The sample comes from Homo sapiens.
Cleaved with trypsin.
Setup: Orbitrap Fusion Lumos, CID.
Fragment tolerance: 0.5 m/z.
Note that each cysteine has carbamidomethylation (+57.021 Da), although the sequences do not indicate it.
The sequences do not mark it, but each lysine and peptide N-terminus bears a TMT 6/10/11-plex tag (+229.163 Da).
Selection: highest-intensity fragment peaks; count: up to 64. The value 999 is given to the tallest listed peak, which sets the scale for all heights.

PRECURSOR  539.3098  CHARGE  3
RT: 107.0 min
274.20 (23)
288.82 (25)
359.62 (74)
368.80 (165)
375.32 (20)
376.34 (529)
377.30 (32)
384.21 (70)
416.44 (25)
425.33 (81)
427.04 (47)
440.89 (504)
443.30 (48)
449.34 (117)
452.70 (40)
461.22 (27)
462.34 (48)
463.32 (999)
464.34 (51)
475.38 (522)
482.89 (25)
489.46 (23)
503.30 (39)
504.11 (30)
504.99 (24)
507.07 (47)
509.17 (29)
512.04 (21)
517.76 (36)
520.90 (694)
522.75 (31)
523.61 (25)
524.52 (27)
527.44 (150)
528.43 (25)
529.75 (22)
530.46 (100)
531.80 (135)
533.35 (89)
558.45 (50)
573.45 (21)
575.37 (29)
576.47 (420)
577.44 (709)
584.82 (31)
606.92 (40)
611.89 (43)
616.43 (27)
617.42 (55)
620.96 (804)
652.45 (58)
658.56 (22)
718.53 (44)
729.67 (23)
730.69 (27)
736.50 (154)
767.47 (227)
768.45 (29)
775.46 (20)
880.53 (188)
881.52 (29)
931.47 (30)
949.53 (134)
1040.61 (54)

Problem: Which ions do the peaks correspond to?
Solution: y1 = 376.34, y2 = 463.32, y3 = 576.47, y4 = 736.50, y4²⁺ = 368.80, y5²⁺ = 425.33, y6²⁺ = 482.89, b4 = 652.45, b5 = 767.47, b6 = 880.53, b6²⁺ = 440.89, b7 = 1040.61, b7²⁺ = 520.90, b8²⁺ = 577.44, b9²⁺ = 620.96, y3-H2O = 558.45, p-H2O³⁺ = 533.35, y1 iso1 = 377.30, y2 iso1 = 464.34, b5 iso1 = 768.45, b6 iso1 = 881.52

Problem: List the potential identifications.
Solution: EPPVDICLSK
Estimated confidence: confident

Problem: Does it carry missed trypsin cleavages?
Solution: Zero missed sites.

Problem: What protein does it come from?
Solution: Leucine-rich repeat protein 1 (LRR1, Q96L50), residues 85 to 94.